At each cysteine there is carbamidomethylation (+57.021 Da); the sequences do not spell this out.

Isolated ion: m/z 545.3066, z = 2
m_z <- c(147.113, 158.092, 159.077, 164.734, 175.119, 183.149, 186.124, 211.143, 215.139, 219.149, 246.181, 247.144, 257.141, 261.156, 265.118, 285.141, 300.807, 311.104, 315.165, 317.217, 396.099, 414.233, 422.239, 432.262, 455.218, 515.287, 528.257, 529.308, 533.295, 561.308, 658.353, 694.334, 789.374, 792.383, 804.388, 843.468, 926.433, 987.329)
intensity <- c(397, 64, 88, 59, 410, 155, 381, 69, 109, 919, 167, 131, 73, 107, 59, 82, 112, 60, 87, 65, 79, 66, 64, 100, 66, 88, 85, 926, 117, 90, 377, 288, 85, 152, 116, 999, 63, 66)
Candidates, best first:
  FVGKEPSGLR (confidence 0.99)
Mods: none
Monoisotopic mass: 1088.5978 Da
Precursor mass error: +0.7 ppm
Matched intensity: 62%
Bond coverage: 5 of 9
Stretches of unproven order: F1-V2, G3-K4, S7-L9
Ion assignments: 158.092 = y(1)-17, 175.119 = y(1), 186.124 = internal GK, 219.149 = a(2), 247.144 = b(2), 315.165 = internal GKE, 414.233 = internal VGKE, 422.239 = y(8)^2, 432.262 = b(4), 529.308 = y(5), 561.308 = b(5), 658.353 = b(6), 843.468 = y(8)

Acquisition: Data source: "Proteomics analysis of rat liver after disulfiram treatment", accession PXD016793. Species sampled: Rattus norvegicus. Experimental condition: strain: Sprague-Dawley; material: liver; treatment: disulfiram; dose: 100 mg/kg body weight; medium: standard diet; time: 12 weeks. The digestion used trypsin. Acquisition details: instrument Q Exactive, fragmentation HCD.